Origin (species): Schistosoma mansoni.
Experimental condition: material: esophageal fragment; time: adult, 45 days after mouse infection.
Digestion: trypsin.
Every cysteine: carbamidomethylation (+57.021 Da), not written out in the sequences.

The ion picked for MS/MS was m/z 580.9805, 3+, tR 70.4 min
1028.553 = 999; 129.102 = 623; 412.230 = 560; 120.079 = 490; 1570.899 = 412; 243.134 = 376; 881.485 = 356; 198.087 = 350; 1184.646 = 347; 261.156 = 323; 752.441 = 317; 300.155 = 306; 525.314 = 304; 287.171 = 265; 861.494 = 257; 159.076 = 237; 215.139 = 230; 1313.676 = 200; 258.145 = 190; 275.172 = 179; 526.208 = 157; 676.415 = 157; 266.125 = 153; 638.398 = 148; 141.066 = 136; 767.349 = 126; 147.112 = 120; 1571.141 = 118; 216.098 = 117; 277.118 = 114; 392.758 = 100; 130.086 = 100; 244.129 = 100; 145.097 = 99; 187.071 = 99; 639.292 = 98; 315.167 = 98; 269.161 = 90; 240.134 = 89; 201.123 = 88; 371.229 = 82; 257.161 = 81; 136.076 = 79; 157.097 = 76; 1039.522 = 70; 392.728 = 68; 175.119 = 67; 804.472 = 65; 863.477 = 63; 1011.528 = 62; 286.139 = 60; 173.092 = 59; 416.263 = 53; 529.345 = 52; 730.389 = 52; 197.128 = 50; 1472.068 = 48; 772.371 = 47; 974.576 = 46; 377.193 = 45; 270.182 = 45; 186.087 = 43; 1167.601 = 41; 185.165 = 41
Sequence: ASGVIEGVFENILHQK, very strong
Modified residues: none | Chemical formula: C78H125N21O24 | Mass error: -0.6 ppm | Explained intensity: 72% | Bonds covered: 13 of 15 | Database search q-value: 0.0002 | Organism: Schistosoma mansoni | Neutral mass: 1739.920 Da | Residues the ladder does not order: A1-S2, G7-V8
Assigned peaks: 147.112 is y1 +K, 275.172 is y2 +Q, 412.230 is y3 +H, 525.314 is y4 +L, 638.398 is y5 +I, 752.441 is y6 +N, 881.485 is y7 +E, 1028.553 is y8 +F, 1184.646 is y10 +GV, 1313.676 is y11 +E, 159.076 is b2 +AS, 216.098 is b3 +G, 315.167 is b4 +V, 129.102 is y1-H2O, 130.086 is y1-NH3, 257.161 is y2-H2O, 258.145 is y2-NH3, 863.477 is y7-H2O, 1011.528 is y8-NH3, 141.066 is b2-H2O, 198.087 is b3-H2O, 287.171 is a4, 157.097 is internal GV, 187.071 is internal EG, 215.139 is internal IE-CO, 243.134 is internal IE, 244.129 is internal SGV, 266.125 is internal HQ, 270.182 is internal GVI, 277.118 is internal FE, 286.139 is internal EGV, 300.155 is internal IEG, 120.079 is imm F
Probable second peptide in the scan: CHDLLQIGQFLIQR/3 at m/z 580.98, with 175.119 is y1, 416.263 is y3, 526.208 is b4, 529.345 is y4, 639.292 is b5, 676.415 is y5, 767.349 is b6, 804.472 is y6, 861.494 is y7, 974.576 is y8